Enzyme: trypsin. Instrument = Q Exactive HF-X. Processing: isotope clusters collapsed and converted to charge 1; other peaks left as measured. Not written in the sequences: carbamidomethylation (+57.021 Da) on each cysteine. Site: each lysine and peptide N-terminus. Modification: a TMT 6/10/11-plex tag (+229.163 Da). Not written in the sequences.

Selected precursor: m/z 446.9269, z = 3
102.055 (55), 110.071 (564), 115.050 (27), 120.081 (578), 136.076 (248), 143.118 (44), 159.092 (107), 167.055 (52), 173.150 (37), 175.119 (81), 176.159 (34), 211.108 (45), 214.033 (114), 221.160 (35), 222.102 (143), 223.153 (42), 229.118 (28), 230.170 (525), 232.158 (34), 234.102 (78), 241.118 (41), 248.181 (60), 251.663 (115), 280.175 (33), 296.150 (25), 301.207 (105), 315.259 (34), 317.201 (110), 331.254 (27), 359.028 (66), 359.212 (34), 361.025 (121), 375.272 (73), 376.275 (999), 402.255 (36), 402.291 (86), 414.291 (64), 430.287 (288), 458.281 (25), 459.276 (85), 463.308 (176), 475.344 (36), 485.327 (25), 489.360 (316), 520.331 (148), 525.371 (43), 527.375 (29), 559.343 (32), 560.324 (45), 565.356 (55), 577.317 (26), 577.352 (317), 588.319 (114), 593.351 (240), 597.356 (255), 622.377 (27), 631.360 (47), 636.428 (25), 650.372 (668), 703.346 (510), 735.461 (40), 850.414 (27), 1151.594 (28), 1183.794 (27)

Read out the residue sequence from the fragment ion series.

The precursor appears at m/z 446.9269 with charge 3+; its neutral mass is 1337.759 Da.

In the y series, reading runs from the C-terminus and begins at water plus a proton (19.018):
y1 376.275: +357.257 = K(+229.16)
y2 489.360: +113.085 = L/I
y3 636.428: +147.068 = F
Delta mass, final y ion to intact peptide (MH+): 702.34 = a stretch that the mass alone does not identify

Beginning at a proton (1.007), read the b ions from the N-terminus:
b1 301.207: +300.200 = A with the terminal +229.16
b2 402.255: +101.048 = T
b3 459.276: +57.021 = G
b4 588.319: +129.043 = E
b5 703.346: +115.027 = D
b6 850.414: +147.068 = F
Spacing between the final b ion and MH+ minus water: 470.34 = a gap that could be K(+229.16) + L/I

The peptide ATGEDFLK is the match, with a theoretical mass of 1337.760 Da. Note that the steps do not separate L from I.

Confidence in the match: 0.99
Fragment assignments: y1 at 376.275 | y2 at 489.360 | y3 at 636.428 | b1 at 301.207 | b2 at 402.255 | b3 at 459.276 | b4 at 588.319 | b5 at 703.346 | b6 at 850.414 | a4 at 560.324 | imm E at 102.055 | imm F at 120.081 | cleaved tag at 230.170